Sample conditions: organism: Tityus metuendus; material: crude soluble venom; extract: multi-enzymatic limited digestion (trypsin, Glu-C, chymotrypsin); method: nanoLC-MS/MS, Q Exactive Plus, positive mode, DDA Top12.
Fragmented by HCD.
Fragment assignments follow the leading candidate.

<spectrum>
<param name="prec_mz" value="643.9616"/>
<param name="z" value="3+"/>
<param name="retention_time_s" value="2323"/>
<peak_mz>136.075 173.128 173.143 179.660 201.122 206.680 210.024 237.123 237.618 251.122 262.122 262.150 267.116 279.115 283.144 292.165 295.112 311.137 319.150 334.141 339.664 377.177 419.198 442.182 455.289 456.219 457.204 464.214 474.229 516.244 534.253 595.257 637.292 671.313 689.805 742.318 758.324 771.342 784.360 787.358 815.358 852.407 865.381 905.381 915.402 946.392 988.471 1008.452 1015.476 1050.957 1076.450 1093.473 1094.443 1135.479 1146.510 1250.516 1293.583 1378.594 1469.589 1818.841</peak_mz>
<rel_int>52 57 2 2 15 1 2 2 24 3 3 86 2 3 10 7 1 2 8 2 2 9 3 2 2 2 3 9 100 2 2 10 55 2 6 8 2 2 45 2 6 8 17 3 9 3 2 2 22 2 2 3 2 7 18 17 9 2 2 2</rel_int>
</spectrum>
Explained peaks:
imm. Y 136.08
a2 173.13
b2 201.12
y4^2+ 237.62
y2 262.15
internal-M(ox)F-CO 267.12
internal-FY-CO 283.14
internal-YK 292.17
internal-M(ox)F 295.11
internal-FY 311.14
y5^2+ 319.15
y3 377.18
y4-H2O 456.22
y4-NH3 457.20
y4 474.23
y5 637.29
y6 784.36
y13^2+ 865.38
y8-H2O 1076.45
b9 1146.51
b10 1293.58
Rank 1: LSTYKNEYM(ox)FYPDSR
Est. probability: 99%
PTMs: oxidation on M9; Molecular formula: C87H124N20O28S; Calculated monoisotopic mass: 1928.8615 Da; Precursor error: +0.8 ppm; Explained intensity: 76%; Bond coverage: 6 of 14